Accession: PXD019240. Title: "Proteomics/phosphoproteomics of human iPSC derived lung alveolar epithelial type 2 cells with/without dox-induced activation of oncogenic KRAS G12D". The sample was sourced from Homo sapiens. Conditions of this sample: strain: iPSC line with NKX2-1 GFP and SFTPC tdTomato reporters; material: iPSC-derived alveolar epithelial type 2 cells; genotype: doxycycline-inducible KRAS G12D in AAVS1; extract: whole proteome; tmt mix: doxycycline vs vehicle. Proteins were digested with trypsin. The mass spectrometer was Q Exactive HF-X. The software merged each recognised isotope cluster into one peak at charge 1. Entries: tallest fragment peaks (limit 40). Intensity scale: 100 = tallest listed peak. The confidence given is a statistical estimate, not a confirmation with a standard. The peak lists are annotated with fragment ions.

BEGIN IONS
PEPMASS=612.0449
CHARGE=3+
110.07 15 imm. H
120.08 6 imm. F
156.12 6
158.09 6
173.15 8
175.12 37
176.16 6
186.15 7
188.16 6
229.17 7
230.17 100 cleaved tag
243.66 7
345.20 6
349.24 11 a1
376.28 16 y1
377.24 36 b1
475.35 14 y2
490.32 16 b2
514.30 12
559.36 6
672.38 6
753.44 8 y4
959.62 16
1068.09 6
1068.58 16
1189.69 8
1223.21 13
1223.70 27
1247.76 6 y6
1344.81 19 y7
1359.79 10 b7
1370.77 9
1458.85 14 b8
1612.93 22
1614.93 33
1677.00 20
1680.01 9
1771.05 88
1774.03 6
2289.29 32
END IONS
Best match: (+229.16)-FLPHK(+229.16)YDVK(+229.16) [99%]
Modifications: a TMT 6/10/11-plex tag on the N-terminus, a TMT 6/10/11-plex tag on K5 and a TMT 6/10/11-plex tag on K9
Share of listed intensity explained: 39%
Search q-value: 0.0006
Species: Homo sapiens
Neutral mass: 1833.113 Da
Residues the ladder does not order: H4-K5, Y6-D7